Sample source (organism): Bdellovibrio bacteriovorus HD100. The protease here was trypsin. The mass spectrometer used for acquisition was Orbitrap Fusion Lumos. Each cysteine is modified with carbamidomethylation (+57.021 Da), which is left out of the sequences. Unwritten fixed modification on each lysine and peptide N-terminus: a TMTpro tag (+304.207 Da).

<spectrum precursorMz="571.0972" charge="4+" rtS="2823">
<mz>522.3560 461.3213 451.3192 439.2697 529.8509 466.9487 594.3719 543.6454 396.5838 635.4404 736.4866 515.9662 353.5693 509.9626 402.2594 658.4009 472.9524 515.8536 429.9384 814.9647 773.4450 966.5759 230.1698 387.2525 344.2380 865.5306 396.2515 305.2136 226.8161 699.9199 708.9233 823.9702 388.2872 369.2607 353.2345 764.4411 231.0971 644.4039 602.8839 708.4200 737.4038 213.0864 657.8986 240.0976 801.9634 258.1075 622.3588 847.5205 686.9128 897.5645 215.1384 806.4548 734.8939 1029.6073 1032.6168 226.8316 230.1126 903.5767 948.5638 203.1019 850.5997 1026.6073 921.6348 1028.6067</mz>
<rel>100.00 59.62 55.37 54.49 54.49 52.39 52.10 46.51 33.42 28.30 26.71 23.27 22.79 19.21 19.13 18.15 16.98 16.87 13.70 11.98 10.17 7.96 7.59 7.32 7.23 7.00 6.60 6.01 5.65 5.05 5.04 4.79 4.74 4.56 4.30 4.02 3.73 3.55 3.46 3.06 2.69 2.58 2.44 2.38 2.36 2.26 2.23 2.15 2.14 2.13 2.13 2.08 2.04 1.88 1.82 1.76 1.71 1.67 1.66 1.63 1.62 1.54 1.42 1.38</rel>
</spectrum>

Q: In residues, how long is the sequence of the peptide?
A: 12 residues in total.

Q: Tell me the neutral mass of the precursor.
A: Taking the proton mass 1.00728 off the m/z and then multiplying by 4 gives 2280.360 Da.

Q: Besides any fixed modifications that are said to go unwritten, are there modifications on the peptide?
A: Modifications to report: none.

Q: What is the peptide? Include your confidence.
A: KLAHEQTETLAK (0.99)

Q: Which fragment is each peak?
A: 522.3560 y2, 461.3213 b3(2+), 451.3192 y1, 439.2697 b6(3+), 529.8509 b4(2+), 594.3719 b5(2+), 396.5838 b5(3+), 635.4404 y3, 736.4866 y4, 515.9662 b8(3+), 353.5693 b4(3+), 658.4009 b6(2+), 472.9524 b7(3+), 814.9647 b9-18(2+), 773.4450 b8(2+), 966.5759 y6, 865.5306 y5, 305.2136 tag ion, 699.9199 b7-18(2+), 708.9233 b7(2+), 823.9702 b9(2+), 369.2607 b1(2+), 764.4411 b8-18(2+), 231.0971 internal-TE, 213.0864 internal-TE-18, 240.0976 internal-EQ-18, 258.1075 internal-EQ, 847.5205 y5-18, 215.1384 internal-TL, 230.1126 internal-QT, 948.5638 y6-18, 203.1019 internal-TE-28, 850.5997 b2, 921.6348 b3